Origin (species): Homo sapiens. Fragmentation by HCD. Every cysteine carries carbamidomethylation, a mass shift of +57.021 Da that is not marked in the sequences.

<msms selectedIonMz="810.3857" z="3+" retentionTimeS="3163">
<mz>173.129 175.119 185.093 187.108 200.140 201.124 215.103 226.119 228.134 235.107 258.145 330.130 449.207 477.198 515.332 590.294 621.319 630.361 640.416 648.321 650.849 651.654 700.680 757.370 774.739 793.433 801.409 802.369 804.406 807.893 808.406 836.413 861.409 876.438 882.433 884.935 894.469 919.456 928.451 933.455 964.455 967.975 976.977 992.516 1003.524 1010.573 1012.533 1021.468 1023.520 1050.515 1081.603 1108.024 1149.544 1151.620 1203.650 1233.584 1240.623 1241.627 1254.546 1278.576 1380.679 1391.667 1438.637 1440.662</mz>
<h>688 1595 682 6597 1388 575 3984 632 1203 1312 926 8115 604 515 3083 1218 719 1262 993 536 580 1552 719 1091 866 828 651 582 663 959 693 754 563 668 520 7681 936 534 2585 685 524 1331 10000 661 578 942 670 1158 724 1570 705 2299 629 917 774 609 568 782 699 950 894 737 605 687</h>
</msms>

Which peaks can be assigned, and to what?
175.119: y1 +R, 515.332: y4 +NII, 630.361: y5 +N(+0.98), 793.433: y6 +Y, 894.469: y7 +T, 1023.520: y8 +E, 1151.620: y9 +K, 1380.679: y12 +GGD, 807.893: y14(2+) +PH, 836.413: y15(2+) +G, 884.935: y16(2+) +P, 928.451: y17(2+) +S, 976.977: y18(2+) +P, 1050.515: y19(2+) +F, 700.680: y19(3+), 1108.024: y20(2+) +D, 215.103: b2 +DV, 330.130: b3 +D, 477.198: b4 +F, 919.456: y17-H2O(2+), 967.975: y18-H2O(2+), 187.108: a2, 449.207: a4, 185.093: internal PS, 200.140: internal NI-CO, 228.134: internal NI, 258.145: internal KE

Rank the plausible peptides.
DVDFPSPGPHGGDKETYN(+0.98)NIIR 0.98